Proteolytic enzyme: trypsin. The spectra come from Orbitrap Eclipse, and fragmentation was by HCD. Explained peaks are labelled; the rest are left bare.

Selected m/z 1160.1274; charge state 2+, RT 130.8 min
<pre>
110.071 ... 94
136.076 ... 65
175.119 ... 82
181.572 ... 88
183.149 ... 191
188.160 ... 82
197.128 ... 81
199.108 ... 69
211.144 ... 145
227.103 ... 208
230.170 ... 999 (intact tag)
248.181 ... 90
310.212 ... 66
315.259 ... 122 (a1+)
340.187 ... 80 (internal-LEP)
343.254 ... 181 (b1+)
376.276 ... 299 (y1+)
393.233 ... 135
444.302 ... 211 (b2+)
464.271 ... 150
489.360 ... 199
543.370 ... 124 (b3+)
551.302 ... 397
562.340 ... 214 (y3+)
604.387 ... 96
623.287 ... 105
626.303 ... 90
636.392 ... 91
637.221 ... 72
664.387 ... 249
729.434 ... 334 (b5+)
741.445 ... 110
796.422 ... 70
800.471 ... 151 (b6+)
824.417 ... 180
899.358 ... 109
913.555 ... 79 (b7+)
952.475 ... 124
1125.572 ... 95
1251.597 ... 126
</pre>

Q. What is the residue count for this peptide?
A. Peptide length = 17 residues.

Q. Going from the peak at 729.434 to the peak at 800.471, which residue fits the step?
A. They sit 71.037 apart, and that matches alanine (A) (residue mass 71.037).

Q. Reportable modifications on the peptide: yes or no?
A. Yes. Mods: a TMT 6/10/11-plex tag on the N-terminus and a TMT 6/10/11-plex tag on K17.

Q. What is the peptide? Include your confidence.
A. (tmt)-LTVADALEPVQFEDGEK(tmt) (99%)
Likely co-fragmented peptide: (tmt)-YASIC(cam)QQNGIVPIVEPEILPDGDHDLK(tmt), charge 3, m/z 1160.28; its peaks: b2+ 464.271, y2+ 489.360, b3+ 551.302, y3+ 604.387, b4+ 664.387, y4+ 741.445, b5+ 824.417, b6+ 952.475, y8+ 1125.572, b9+ 1251.597